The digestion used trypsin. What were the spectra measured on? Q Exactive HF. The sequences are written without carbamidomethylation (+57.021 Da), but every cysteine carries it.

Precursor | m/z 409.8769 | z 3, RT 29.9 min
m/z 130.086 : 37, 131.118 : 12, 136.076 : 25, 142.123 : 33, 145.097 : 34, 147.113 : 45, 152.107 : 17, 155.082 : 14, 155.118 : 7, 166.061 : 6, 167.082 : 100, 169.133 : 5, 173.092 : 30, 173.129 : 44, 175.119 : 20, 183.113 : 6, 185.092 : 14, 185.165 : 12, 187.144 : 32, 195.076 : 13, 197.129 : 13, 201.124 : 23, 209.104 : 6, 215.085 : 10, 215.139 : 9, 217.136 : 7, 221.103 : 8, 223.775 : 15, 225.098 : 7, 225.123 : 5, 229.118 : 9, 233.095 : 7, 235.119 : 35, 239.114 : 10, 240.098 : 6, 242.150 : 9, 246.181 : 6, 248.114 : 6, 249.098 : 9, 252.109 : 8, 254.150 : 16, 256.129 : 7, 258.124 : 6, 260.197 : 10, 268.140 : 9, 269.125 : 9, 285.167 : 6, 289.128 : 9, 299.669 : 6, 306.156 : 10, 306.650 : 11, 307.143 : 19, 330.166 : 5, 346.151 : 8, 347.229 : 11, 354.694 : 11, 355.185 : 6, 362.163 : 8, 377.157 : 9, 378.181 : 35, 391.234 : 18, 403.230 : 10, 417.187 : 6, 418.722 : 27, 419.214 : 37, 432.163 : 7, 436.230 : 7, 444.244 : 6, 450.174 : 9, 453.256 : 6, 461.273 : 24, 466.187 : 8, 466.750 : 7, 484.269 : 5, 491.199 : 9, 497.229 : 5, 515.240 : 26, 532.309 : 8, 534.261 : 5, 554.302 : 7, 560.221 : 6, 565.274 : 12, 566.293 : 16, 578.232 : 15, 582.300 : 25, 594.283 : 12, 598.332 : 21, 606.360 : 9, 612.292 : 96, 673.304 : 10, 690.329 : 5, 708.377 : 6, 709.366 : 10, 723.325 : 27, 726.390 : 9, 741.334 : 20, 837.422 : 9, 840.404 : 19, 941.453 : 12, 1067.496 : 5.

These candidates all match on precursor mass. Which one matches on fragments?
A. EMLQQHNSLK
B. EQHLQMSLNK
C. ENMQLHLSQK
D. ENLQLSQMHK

A. Match counts for b and y ions: 8 for A, 2 for B, 1 for C and 2 for D.

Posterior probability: 99%
Annotation: 130.09: y1-NH3; 147.11: y1; 233.10: a2; 260.20: y2; 299.67: y5^2; 347.23: y3; 354.69: y6-H2O^2; 355.19: y6-NH3^2; 418.72: y7-H2O^2; 419.21: y7-NH3^2; 444.24: y4-NH3; 461.27: y4; 484.27: y8^2; 598.33: y5; 708.38: y6-H2O; 709.37: y6-NH3; 726.39: y6; 837.42: y7-NH3
Likely interfering peptide: LTATVEPHACK (3+, m/z 409.54): 215.14: b2; 307.14: y2; 378.18: y3; 515.24: y4; 612.29: y5; 741.33: y6; 840.40: y7; 941.45: y8